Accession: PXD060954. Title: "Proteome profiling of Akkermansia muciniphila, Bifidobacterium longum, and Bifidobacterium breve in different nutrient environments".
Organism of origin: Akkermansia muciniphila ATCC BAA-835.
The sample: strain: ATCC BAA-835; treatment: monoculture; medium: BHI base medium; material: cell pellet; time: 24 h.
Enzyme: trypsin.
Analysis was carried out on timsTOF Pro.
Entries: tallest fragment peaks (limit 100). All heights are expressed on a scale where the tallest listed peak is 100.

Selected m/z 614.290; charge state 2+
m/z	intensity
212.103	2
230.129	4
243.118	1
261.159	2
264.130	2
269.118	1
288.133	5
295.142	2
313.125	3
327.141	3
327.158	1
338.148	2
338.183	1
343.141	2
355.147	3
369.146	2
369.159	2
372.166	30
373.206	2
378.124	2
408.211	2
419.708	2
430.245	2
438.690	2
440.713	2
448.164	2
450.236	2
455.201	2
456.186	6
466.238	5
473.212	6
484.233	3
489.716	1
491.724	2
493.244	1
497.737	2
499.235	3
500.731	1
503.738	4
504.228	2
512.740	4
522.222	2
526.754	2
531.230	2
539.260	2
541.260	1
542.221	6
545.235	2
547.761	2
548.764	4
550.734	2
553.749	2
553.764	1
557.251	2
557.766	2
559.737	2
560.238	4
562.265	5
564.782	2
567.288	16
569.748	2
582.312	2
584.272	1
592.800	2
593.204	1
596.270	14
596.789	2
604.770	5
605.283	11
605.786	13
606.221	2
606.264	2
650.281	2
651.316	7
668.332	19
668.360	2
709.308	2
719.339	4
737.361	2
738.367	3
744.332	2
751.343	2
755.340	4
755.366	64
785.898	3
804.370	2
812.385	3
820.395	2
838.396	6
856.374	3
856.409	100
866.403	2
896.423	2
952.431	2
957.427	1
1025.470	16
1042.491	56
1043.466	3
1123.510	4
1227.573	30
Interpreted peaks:
338.183  y2
466.238  y3
567.288  y4
668.332  y5
755.366  y6
856.409  y7
1042.491  y8
372.166  b3
473.212  b4
560.238  b5
651.316  y5-NH3
737.361  y6-H2O
838.396  y7-H2O
419.708  y7-H2O²⁺
1025.470  y8-NH3
512.740  y8-H2O²⁺
548.764  y9-NH3²⁺
455.201  b4-H2O
456.186  b4-NH3
744.332  b7-H2O
605.283  prec-H2O²⁺
1227.573  prec
288.133  int. WT
605.786  prec-H2O²⁺+i
Proposed peptide: NAWTSTTQYR
Conf.: near certain
Modified residues: none | Molecular formula: C53H78N16O18 | Monoisotopic mass: 1226.5680 Da | Cleavages seen: 7 of 9 | Order not fixed by the main ion series: N1-A2, Y9-R10